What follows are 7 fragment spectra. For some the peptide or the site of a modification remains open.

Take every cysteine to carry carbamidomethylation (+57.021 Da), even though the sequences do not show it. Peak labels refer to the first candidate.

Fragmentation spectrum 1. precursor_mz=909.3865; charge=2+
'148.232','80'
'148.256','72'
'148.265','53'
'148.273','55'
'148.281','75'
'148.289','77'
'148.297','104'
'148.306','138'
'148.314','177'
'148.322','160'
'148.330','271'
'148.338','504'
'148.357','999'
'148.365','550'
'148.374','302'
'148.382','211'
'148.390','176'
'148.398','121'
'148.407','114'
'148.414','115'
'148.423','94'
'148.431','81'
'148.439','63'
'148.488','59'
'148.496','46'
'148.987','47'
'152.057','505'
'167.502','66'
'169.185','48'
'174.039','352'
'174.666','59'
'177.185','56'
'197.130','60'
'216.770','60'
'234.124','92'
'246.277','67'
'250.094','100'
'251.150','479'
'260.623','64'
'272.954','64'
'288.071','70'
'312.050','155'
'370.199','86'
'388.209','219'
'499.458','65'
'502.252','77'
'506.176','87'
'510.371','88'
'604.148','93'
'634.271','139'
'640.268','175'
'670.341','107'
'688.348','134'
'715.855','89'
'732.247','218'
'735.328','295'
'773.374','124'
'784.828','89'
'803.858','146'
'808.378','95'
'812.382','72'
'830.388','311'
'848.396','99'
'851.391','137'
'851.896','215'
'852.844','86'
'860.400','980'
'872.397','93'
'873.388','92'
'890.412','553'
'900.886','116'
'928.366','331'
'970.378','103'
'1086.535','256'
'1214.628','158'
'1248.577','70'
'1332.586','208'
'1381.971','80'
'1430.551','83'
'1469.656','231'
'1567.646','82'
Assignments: 197.130 is internal-PV; 251.150 is b2; 370.199 is b3-H2O; 388.209 is b3; 502.252 is b4; 506.176 is y5-H3PO4; 604.148 is y5; 634.271 is y6-H3PO4; 670.341 is b6-H2O; 688.348 is b6; 715.855 is b13(2+); 732.247 is y6; 735.328 is y14-H3PO4(2+); 773.374 is b14(2+); 803.858 is y15-H3PO4(2+); 830.388 is y8-H3PO4; 852.844 is y15(2+); 860.400 is precursor-H3PO4(2+); 872.397 is b8-H2O; 873.388 is b8-NH3; 890.412 is b8; 900.886 is precursor-NH3(2+); 928.366 is y8; 1086.535 is b10; 1214.628 is b11; 1332.586 is y13-H3PO4; 1430.551 is y13; 1469.656 is y14-H3PO4; 1567.646 is y14
Peptide: LHHNSVSDPVKSEDS[+79.9663]S
Posterior probability: 90%
Not ruled out: LHHNSVSDPVKSEDSS[+79.9663] (10%)
Elemental formula: C71H113N22O32P | Residues the ladder does not order: S5-V6, S7-D8, P9-V10, S12-E13, S15-S16

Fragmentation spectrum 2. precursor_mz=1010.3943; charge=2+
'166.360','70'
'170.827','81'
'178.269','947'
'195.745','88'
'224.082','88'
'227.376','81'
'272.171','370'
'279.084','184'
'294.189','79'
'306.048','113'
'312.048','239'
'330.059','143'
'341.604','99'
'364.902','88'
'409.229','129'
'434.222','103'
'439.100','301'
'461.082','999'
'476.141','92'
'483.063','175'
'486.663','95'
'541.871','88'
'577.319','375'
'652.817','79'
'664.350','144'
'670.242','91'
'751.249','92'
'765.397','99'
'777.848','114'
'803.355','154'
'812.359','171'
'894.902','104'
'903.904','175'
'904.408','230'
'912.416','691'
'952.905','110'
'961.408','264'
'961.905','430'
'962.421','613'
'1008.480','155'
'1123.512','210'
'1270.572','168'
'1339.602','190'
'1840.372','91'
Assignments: 272.171 is y2; 409.229 is y3; 577.319 is y5; 664.350 is y6; 765.397 is y7; 777.848 is y14-H3PO4(2+); 961.408 is precursor-H3PO4(2+); 961.905 is precursor-H3PO4(2+) isotope; 962.421 is precursor-H3PO4(2+) 2nd isotope; 1008.480 is y9; 1123.512 is y10; 1270.572 is y11; 1339.602 is y12-H3PO4
Peptide: S[+79.9663]LSSQS[+79.9663]FDNETSPAHPR
Posterior probability: 65%
Not ruled out: SLS[+79.9663]SQS[+79.9663]FDNETSPAHPR (15%); S[+79.9663]LSS[+79.9663]QSFDNETSPAHPR (5%)

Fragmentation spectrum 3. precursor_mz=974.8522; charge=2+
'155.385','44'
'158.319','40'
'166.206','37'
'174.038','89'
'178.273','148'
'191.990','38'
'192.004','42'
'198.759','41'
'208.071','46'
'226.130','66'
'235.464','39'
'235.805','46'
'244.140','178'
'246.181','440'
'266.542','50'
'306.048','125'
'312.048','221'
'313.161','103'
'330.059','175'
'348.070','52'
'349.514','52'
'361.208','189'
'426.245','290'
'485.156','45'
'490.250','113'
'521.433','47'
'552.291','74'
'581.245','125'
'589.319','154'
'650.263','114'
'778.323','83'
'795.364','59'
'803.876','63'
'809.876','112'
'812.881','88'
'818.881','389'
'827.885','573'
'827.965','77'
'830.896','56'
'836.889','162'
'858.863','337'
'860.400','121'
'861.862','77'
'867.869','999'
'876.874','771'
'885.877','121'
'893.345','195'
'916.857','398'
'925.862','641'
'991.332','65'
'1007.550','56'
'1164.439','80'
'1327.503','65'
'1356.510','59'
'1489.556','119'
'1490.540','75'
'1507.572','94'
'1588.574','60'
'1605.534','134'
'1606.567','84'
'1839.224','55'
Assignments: 226.130 is b2-H2O; 244.140 is b2; 246.181 is y2; 313.161 is b3-H3PO4; 361.208 is y3; 426.245 is b4-H3PO4; 490.250 is y4; 581.245 is b5; 589.319 is y5; 650.263 is b6-H3PO4; 778.323 is b7-H3PO4; 860.400 is y8-H3PO4; 893.345 is b8-H3PO4; 925.862 is precursor-H3PO4(2+); 991.332 is b8; 1327.503 is y12-H3PO4; 1605.534 is b14-H3PO4
Peptide: RSS[+79.9663]IGS[+79.9663]QDSS[+79.9663]DVEDVK
Posterior probability: 35%
Not ruled out: RSS[+79.9663]IGS[+79.9663]QDS[+79.9663]SDVEDVK (30%); RS[+79.9663]SIGS[+79.9663]QDSS[+79.9663]DVEDVK (20%); RS[+79.9663]SIGS[+79.9663]QDS[+79.9663]SDVEDVK (15%)

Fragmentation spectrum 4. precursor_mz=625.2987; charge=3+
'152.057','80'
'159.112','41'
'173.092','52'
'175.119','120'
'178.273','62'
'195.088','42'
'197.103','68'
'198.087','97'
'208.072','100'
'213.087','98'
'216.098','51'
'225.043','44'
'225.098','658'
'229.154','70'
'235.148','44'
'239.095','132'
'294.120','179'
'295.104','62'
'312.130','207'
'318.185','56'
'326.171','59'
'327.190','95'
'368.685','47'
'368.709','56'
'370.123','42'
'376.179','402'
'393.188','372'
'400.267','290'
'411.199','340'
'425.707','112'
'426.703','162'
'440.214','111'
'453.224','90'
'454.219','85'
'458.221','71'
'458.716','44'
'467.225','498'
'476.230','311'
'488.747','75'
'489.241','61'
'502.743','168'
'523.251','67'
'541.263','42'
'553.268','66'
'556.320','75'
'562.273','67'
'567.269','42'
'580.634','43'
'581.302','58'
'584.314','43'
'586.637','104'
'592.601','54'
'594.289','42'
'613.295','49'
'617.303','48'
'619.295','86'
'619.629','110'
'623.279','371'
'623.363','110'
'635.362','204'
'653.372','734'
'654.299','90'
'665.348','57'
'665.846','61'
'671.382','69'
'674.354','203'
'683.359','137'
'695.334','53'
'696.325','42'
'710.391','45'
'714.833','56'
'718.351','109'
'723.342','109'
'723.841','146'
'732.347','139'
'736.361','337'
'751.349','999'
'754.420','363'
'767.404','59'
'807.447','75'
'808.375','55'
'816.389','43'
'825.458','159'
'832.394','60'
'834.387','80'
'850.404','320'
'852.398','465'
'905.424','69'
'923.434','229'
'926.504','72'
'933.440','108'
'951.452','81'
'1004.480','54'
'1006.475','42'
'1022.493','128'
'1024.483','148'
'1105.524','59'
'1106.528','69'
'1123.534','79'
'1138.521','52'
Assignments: 173.092 is internal-TA; 175.119 is y1; 197.103 is a2; 198.087 is internal-NT-H2O; 213.087 is internal-PD; 216.098 is internal-NT; 225.098 is b2; 235.148 is y4-H3PO4(2+); 294.120 is b3-H2O; 312.130 is b3; 326.171 is internal-PDL; 327.190 is y6-H3PO4(2+); 368.685 is b7(2+); 376.179 is y6(2+); 393.188 is b4-H2O; 400.267 is y3; 411.199 is b4; 425.707 is b8(2+); 426.703 is y7(2+); 440.214 is internal-PDLN; 467.225 is b9-H2O(2+); 476.230 is b9(2+); 502.743 is b10-H2O(2+); 541.263 is internal-PDLNT; 553.268 is b11-H2O(2+); 556.320 is y5-H3PO4; 562.273 is b11(2+); 567.269 is y4; 617.303 is y11-H2O(2+); 619.295 is precursor-H2O(3+); 619.629 is precursor-NH3(3+); 623.279 is b6; 653.372 is y6-H3PO4; 654.299 is y5; 683.359 is y13-H3PO4(2+); 718.351 is b7-H2O; 723.342 is y13-H2O(2+); 723.841 is y13-NH3(2+); 732.347 is y13(2+); 736.361 is b7; 751.349 is y6; 754.420 is y7-H3PO4; 816.389 is y15-H2O(2+); 825.458 is y8-H3PO4; 832.394 is b8-H2O; 834.387 is y7-H2O; 850.404 is b8; 852.398 is y7; 905.424 is y8-H2O; 923.434 is y8; 926.504 is y9-H3PO4; 933.440 is b9-H2O; 951.452 is b9; 1004.480 is b10-H2O; 1006.475 is y9-H2O; 1022.493 is b10; 1024.483 is y9; 1105.524 is b11-H2O; 1106.528 is b11-H2O isotope; 1123.534 is b11; 1138.521 is y10
Peptide: SHSVPDLNTATPSS[+79.9663]PKR
Posterior probability: 95%
Not ruled out: none found
Elemental formula: C75H125N24O30P | Residues the ladder does not order: S1-H2, P5-D6, P15-K16

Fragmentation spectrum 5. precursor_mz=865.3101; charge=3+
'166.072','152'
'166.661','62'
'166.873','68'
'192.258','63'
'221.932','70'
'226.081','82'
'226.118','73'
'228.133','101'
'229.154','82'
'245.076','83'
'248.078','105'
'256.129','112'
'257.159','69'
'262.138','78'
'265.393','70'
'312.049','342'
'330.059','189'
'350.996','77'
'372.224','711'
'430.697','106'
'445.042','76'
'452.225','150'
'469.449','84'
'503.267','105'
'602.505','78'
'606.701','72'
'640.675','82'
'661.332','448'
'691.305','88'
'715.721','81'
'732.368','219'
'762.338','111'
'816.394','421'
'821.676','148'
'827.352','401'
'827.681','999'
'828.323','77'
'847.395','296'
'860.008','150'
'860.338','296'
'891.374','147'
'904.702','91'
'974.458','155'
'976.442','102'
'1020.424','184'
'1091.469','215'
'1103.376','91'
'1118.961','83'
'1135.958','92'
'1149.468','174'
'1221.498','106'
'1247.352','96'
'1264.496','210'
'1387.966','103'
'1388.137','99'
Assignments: -
Peptide: not identified

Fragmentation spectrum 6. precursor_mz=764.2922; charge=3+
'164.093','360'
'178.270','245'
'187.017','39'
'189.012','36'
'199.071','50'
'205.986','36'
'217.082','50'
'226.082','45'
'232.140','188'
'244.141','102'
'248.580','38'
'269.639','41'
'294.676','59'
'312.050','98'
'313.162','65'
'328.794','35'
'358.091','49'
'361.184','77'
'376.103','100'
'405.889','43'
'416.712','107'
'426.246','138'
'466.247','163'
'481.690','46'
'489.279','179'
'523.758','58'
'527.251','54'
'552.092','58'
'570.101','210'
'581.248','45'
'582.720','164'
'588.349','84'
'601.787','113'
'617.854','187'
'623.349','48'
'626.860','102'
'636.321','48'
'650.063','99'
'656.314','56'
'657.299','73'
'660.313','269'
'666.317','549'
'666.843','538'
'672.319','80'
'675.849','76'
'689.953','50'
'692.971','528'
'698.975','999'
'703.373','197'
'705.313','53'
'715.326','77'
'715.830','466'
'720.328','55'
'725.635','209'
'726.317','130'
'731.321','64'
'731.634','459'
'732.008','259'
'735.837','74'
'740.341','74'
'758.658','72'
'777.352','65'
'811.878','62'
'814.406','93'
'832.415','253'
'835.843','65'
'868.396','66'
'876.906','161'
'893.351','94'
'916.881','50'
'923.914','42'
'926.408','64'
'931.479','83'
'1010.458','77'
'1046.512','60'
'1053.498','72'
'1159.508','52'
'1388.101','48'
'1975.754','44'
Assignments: 232.140 is y2; 244.141 is b2; 294.676 is y5(2+); 313.162 is b3-H3PO4; 361.184 is y3; 416.712 is y7(2+); 426.246 is b4-H3PO4; 466.247 is y8(2+); 489.279 is y4; 523.758 is y9(2+); 581.248 is b5; 588.349 is y5; 601.787 is y11-H3PO4(2+); 703.373 is y6; 731.634 is precursor-H3PO4(3+); 814.406 is y7-H2O; 832.415 is y7; 893.351 is b8-H3PO4; 931.479 is y8; 1046.512 is y9
Peptide: RSS[+79.9663]IGS[+79.9663]QDS[+79.9663]SDVEDVKEGR
Posterior probability: 50%
Not ruled out: RSS[+79.9663]IGS[+79.9663]QDSS[+79.9663]DVEDVKEGR (30%); RS[+79.9663]SIGS[+79.9663]QDS[+79.9663]SDVEDVKEGR (10%); RS[+79.9663]SIGS[+79.9663]QDSS[+79.9663]DVEDVKEGR (5%)

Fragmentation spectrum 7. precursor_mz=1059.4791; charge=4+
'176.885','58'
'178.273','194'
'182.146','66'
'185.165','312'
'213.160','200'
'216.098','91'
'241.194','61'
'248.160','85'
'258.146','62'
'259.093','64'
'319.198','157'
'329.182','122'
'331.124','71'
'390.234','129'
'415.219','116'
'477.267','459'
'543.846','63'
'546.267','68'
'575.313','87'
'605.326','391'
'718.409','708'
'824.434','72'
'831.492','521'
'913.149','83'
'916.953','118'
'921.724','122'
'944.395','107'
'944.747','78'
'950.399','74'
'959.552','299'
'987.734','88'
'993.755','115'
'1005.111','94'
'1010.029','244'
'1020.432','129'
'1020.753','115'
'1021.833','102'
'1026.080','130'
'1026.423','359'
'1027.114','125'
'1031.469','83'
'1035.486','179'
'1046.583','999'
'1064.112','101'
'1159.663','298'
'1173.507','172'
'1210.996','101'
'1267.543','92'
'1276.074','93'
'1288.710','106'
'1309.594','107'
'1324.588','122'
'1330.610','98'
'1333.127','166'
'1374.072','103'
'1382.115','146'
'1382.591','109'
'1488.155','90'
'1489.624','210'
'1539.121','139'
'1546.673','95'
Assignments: -
Peptide: none found

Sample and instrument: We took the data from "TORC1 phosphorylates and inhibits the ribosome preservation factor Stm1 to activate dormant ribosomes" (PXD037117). Species listed for the study: Saccharomyces cerevisiae and Homo sapiens. Mass spectrometer: Orbitrap Fusion Lumos.